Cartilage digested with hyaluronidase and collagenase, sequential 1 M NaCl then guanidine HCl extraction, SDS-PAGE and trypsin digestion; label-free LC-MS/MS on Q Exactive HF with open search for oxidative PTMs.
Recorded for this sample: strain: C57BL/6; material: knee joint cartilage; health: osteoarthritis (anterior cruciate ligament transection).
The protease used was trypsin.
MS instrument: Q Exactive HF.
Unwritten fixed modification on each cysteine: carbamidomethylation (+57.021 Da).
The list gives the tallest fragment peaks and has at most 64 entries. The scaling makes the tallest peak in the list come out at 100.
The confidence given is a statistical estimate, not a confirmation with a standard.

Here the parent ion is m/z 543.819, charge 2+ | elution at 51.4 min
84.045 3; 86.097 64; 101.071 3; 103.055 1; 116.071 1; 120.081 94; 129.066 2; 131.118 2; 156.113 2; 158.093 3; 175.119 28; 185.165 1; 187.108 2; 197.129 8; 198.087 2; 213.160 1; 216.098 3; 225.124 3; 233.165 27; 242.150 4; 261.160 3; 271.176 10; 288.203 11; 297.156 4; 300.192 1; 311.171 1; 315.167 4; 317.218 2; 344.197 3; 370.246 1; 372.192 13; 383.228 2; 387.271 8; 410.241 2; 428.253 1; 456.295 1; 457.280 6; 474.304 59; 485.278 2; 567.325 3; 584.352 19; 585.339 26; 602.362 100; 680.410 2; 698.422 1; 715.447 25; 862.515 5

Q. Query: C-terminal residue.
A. Arginine, R.

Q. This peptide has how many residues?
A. The peptide has 9 residues.

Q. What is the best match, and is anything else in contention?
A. (pyro)-QIFIQSVIR
Match probability: 99%

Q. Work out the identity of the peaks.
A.
- 175.119: y1+
- 288.203: y2+
- 387.271: y3+
- 474.304: y4+
- 602.362: y5+
- 715.447: y6+
- 862.515: y7+
- 225.124: b2+
- 372.192: b3+
- 485.278: b4+
- 158.093: y1-NH3+
- 271.176: y2-NH3+
- 370.246: y3-NH3+
- 456.295: y4-H2O+
- 457.280: y4-NH3+
- 584.352: y5-H2O+
- 585.339: y5-NH3+
- 698.422: y6-NH3+
- 84.045: a1+
- 197.129: a2+
- 344.197: a3+
- 185.165: internal-VI-CO
- 187.108: internal-SV
- 198.087: internal-QS-H2O
- 213.160: internal-VI
- 216.098: internal-QS
- 233.165: internal-IF-CO
- 242.150: internal-IQ
- 261.160: internal-IF
- 297.156: internal-QSV-H2O
- 300.192: internal-SVI
- 315.167: internal-QSV
- 428.253: internal-IQSV
- 86.097: L/I immonium
- 101.071: Q immonium
- 120.081: F immonium

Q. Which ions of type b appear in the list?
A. b2, b3 and b4.

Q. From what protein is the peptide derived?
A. Chitinase-like protein 3 (Chil3, O35744), residues 117 to 125.

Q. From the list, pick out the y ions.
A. y1, y2, y3, y4, y5, y6 and y7.